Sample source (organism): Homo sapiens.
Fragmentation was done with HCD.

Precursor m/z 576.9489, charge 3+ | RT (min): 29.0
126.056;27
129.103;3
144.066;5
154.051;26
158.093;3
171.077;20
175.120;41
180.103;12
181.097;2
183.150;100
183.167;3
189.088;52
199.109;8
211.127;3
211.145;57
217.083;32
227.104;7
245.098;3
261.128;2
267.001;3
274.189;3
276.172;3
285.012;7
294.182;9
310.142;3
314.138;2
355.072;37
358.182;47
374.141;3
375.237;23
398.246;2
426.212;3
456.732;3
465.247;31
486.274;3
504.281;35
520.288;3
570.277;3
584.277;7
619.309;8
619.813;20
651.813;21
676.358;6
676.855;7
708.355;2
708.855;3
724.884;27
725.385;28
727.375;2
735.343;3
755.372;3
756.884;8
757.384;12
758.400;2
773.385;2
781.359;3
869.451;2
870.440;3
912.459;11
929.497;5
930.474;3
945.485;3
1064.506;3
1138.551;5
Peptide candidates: {"SEPIM[Oxidation]PEPGRDETVR": "99%"}
Mods: oxidation on M5
Calculated mass: 1727.8148 Da
Precursor mass error: +5.8 ppm
Matched intensity: 54%
Protein match: Zyxin (ZYX, Q15942)
Position in protein: 508-522
Protein's organism: Homo sapiens
Stretches of unproven order: S1-E2, M5-E7, P8-R10
Fragment matches: 175.120 y1 | 274.189 y2 | 375.237 y3 | 504.281 y4 | 619.309 y5 | 465.247 y8++ | 651.813 y11++ | 708.355 y12++ | 756.884 y13++ | 217.083 b2 | 314.138 b3 | 158.093 y1-NH3 | 486.274 y4-H2O | 912.459 y8-NH3 | 456.732 y8-NH3++ | 1138.551 y10-NH3 | 619.813 y11-CH4SO++ | 676.358 y12-CH4SO++ | 724.884 y13-CH4SO++ | 189.088 a2 | 358.182 internal PIM[Oxidation] | 374.141 internal M[Oxidation]PE | 426.212 internal PGRD | 584.277 internal PIM[Oxidation]PE | 676.855 y12-CH4SO++ M+1 | 708.855 y12++ M+1 | 725.385 y13-CH4SO++ M+1 | 757.384 y13++ M+1